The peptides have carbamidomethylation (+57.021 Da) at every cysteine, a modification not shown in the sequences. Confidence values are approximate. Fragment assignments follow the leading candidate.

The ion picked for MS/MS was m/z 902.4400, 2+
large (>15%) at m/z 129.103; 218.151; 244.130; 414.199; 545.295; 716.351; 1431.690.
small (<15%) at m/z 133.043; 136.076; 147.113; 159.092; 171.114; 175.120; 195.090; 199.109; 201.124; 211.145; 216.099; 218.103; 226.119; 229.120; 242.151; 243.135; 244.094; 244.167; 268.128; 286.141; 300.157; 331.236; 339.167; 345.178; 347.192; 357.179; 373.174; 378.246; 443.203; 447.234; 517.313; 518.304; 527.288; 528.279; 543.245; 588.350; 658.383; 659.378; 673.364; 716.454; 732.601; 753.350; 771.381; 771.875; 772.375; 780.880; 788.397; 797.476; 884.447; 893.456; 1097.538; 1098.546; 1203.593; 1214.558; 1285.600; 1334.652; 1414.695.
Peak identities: 129.103 (y1-18) | 147.113 (y1) | 159.092 (imm. W) | 201.124 (y2-17) | 218.151 (y2) | 226.119 (b3-18) | 244.130 (b3) | 268.128 (internal GVE-18) | 286.141 (internal GVE) | 331.236 (y3) | 345.178 (a4) | 373.174 (b4) | 517.313 (y4) | 588.350 (y5) | 716.351 (y12^2) | 716.454 (y6) | 771.875 (y13-18^2) | 780.880 (y13^2) | 1203.593 (y10) | 1334.652 (y11) | 1414.695 (y12-17) | 1431.690 (y12)
Top hit: SGVEPMNEEDKAWLAK - 99%
Calculated mass: 1802.8509 Da
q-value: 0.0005
Species: Nematostella vectensis
Observed mass: 1802.865 Da
Specificity: one end was not made by the enzyme
Residues the ladder does not order: S1-V3, N7-D10

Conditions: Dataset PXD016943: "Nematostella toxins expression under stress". The sample material stems from Nematostella vectensis. Sample conditions: material: whole polyps (3 females pooled); strain: North Carolina population; treatment: control (20 °C, normal conditions). The proteins had been digested by trypsin. Fragmentation was carried out by HCD, with Q Exactive as the instrument.